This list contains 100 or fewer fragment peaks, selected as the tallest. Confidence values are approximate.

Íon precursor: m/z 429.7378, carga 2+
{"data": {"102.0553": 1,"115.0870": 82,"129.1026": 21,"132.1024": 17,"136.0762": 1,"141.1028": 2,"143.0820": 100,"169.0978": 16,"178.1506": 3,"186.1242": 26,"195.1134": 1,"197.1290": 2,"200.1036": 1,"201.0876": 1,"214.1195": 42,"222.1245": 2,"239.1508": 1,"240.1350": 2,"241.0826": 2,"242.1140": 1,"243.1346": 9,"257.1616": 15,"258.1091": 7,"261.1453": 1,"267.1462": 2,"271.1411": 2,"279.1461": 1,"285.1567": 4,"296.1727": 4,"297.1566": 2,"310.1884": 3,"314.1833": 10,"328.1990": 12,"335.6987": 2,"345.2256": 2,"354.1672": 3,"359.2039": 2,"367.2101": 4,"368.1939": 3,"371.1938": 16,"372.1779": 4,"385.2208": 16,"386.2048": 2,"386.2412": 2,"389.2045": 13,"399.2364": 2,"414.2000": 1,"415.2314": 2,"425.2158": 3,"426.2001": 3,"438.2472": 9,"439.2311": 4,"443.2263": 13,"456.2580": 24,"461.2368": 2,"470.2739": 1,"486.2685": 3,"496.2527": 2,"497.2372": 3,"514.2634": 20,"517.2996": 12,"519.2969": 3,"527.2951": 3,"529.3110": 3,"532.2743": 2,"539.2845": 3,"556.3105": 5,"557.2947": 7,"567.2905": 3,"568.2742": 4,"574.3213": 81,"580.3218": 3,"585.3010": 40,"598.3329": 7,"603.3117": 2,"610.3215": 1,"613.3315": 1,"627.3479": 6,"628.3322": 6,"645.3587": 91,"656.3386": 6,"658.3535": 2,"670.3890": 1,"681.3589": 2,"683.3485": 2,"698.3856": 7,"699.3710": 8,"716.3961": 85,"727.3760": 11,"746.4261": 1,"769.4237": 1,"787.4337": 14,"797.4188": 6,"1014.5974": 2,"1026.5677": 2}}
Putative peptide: AAAAGKQEL
Conf.: 0.99
Competing matches: none
PTMs: none | Chemical formula: C36H63N11O13 | Precursor error: +0.4 ppm | Matched intensity: 75% | Bonds covered: 8 of 8 | Protein: Somatostatin (SST, P61278) | Taxon: Homo sapiens
Ions assigned: 102.0553 imm(E), 115.0870 a2, 132.1024 y1, 143.0820 b2, 186.1242 a3, 200.1036 internal AAG, 214.1195 b3, 243.1346 y2-H2O, 257.1616 a4, 258.1091 internal QE, 261.1453 y2, 267.1462 b4-H2O, 271.1411 internal AAAG, 285.1567 b4, 314.1833 internal GKQ, 328.1990 internal AAGK, 368.1939 internal KQE-H2O, 371.1938 y3-H2O, 372.1779 y3-NH3, 385.2208 internal AGKQ, 386.2048 internal KQE, 389.2045 y3, 443.2263 internal GKQE, 470.2739 b6, 517.2996 y4, 556.3105 y5-H2O, 557.2947 y5-NH3, 574.3213 y5, 580.3218 b7-H2O, 598.3329 b7, 627.3479 y6-H2O, 628.3322 y6-NH3, 645.3587 y6, 698.3856 y7-H2O, 699.3710 y7-NH3, 716.3961 y7, 727.3760 b8, 769.4237 y8-H2O, 787.4337 y8

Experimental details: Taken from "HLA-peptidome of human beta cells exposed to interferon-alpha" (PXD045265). Derived from Homo sapiens. Immunopeptidomics of the human ECN90 beta-cell line, resting or exposed to interferon-alpha, to see how the cytokine changes the HLA class I peptide repertoire. Only interferon-alpha-treated runs are present in this subset, with biological replicates split into odd and even HPLC fractions. HLA-I immunoprecipitation with W6/32 antibody, peptides eluted in 10% acetic acid, fractionated by RP-HPLC (odd/even pools), analysed on Ultimate 3000 RSLCnano with Fusion Lumos, C18 column, DDA, label-free. Sample conditions: strain: ECN90 beta-cell line; material: pancreatic beta cells; treatment: interferon-alpha; fraction: odd HPLC fractions pool. Was there a digestion step? No, the peptides were measured without protease treatment.